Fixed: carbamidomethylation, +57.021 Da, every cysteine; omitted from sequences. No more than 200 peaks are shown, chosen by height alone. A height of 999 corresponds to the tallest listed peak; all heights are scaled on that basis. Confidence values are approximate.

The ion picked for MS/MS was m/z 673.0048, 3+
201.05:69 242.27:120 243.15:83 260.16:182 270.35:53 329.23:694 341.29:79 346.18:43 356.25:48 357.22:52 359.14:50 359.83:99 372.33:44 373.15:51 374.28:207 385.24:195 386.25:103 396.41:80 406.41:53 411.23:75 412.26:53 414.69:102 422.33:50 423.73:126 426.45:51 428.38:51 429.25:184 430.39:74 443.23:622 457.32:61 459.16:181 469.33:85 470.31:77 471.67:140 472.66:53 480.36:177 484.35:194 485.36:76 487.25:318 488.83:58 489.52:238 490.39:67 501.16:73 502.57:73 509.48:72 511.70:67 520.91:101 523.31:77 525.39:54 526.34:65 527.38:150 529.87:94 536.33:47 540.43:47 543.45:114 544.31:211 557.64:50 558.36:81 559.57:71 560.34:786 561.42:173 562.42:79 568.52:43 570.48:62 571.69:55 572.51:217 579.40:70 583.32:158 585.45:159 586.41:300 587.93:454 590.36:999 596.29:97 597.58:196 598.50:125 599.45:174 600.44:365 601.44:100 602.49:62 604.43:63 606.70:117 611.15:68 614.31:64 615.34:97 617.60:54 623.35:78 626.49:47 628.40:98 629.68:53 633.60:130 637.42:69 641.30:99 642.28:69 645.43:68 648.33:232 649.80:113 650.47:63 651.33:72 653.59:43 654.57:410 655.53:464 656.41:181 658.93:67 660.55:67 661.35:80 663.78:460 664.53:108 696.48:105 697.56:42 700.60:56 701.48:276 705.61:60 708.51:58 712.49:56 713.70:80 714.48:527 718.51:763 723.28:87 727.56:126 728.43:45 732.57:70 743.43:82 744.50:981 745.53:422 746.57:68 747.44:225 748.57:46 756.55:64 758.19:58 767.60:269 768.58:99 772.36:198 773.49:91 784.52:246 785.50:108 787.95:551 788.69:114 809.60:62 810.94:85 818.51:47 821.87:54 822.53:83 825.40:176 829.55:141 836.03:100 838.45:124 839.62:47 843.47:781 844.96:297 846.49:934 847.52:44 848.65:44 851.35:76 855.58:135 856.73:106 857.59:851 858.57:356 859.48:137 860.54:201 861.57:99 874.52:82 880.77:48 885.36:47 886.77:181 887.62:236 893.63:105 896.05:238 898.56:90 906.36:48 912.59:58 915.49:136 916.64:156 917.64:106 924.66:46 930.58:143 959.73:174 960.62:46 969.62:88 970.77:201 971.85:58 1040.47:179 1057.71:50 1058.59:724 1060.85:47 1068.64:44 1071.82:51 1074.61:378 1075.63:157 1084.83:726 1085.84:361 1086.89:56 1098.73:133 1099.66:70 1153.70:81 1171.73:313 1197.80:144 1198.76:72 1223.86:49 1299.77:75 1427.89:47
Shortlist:
#1 LLSEEEAASQIQQFNPGR | almost certain
Modified residues: none; Molecular formula: C86H137N25O31; Calculated monoisotopic mass: 2015.9912 Da; Precursor error: +0.7 ppm; Backbone bonds with an ion: 11 of 17; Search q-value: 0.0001; Protein: Surfactin synthase subunit 1 (srfAA, P27206); Position in protein: 1481-1498; Taxon: Bacillus subtilis
Fragment matches:
- 329.23: y_3
- 590.36: y_5
- 718.51: y_6
- 846.49: y_7
- 423.73: y_7^2+
- 587.93: y_10^2+
- 623.35: y_11^2+
- 658.93: y_12^2+
- 896.05: y_16^2+
- 772.36: b_7
- 843.47: b_8
- 930.58: b_9
- 1058.59: b_10
- 529.87: b_10^2+
- 1171.73: b_11
- 586.41: b_11^2+
- 714.48: b_13^2+
- 844.96: b_15^2+
- 893.63: b_16^2+
- 520.91: b_10-H2O^2+
- 443.23: y_4 or b_4
- 544.31: y_9^2+ or a_5
- 787.95: y_14^2+ or b_14^2+
- 773.49: b_7 isotope
- 847.52: y_7 isotope

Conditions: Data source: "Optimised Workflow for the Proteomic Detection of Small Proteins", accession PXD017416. Species: Bacillus subtilis subsp. subtilis str. 168. Recorded for this sample: strain: 168 trp+; material: cells; extract: trypsin digest; method: LTQ Orbitrap Elite, CID. The proteins underwent trypsin digestion. The data were collected using CID fragmentation. Low-resolution MS/MS; allow 0.5 m/z on fragment masses.